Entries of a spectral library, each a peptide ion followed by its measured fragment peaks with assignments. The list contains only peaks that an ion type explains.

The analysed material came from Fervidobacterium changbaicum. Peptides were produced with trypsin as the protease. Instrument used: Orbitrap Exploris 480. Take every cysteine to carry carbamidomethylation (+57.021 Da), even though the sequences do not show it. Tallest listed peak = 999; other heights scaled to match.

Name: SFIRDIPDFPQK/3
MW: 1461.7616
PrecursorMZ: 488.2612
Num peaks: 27
120.0805 763 immonium F
129.1020 294 y1-H2O
130.0857 114 y1-NH3
147.1123 234 y1
185.0907 75 int PD-CO
198.1224 74 int PQ-CO
207.1122 999 a2
213.0859 276 int PD
226.1179 435 int PQ
235.1068 198 b2
257.1596 52 y2-H2O
258.1445 102 y2-NH3
275.1735 154 y2
310.1626 117 b5^2+
360.1558 112 int PDF
366.1887 241 y6^2+
372.2235 692 y3
385.2180 231 int IRD
504.2928 52 b4
519.2906 337 y4
532.2901 88 int FIRD
614.8340 102 y10^2+
615.3416 121 y10^2+ isotope
619.3179 932 b5
634.3160 197 y5
731.3696 380 y6
944.4794 133 b8
Probability: 99%

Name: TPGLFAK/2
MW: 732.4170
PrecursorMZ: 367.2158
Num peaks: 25
120.0806 292 immonium F
127.0864 55 int PG-CO
129.1020 353 y1-H2O
130.0860 194 y1-NH3
147.1126 357 y1
155.0812 137 int PG
171.1125 221 a2
199.1077 62 b2
200.1393 40 y2-H2O
218.1497 172 y2
238.1187 17 b3-H2O
256.1302 20 b3
261.1592 21 int LF
268.1653 150 y5^2+
316.6914 999 y6^2+
318.1808 129 int GLF
358.2095 21 prec-H2O^2+
365.2176 159 y3
415.2340 79 int PGLF
478.3040 71 y4
486.2697 53 int PGLFA
498.2726 16 b5-H2O
516.2819 13 b5
535.3229 546 y5
632.3746 248 y6
Probability: 99%